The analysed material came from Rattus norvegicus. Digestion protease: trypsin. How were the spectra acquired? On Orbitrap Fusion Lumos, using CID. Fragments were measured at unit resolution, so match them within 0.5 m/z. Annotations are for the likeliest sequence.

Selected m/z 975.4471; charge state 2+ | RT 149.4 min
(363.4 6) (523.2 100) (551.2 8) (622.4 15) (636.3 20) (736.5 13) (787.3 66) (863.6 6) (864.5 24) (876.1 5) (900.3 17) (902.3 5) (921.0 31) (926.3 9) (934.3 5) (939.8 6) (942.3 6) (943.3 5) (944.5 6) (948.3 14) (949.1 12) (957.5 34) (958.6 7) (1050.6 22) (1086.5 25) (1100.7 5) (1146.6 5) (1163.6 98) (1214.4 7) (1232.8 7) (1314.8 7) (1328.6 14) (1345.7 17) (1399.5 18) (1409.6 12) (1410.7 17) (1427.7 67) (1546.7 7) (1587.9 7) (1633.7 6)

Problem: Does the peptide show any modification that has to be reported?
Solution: Yes, it is modified: a TMT 6/10/11-plex tag on the N-terminus, trioxidation on C10 and carbamidomethylation on C12.

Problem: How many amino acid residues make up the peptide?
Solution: 15 residues in total.

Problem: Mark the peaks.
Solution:
m/z 363.4: y3
m/z 523.2: y4
m/z 551.2: b3
m/z 622.4: b4
m/z 636.3: y5
m/z 736.5: b5
m/z 787.3: y6
m/z 864.5: b6
m/z 900.3: y7
m/z 1050.6: b8
m/z 1086.5: y9
m/z 1146.6: b9-NH3
m/z 1163.6: b9
m/z 1214.4: y10
m/z 1314.8: b10
m/z 1328.6: y11
m/z 1399.5: y12
m/z 1409.6: b11-H2O
m/z 1410.7: b11-NH3
m/z 1427.7: b11
m/z 1546.7: y13
m/z 1587.9: b12
m/z 1633.7: y14

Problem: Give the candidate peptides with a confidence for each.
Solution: [TMT6plex]-SSFANQGEIC[Trioxidation]LC[Carbamidomethyl]TSR - 0.90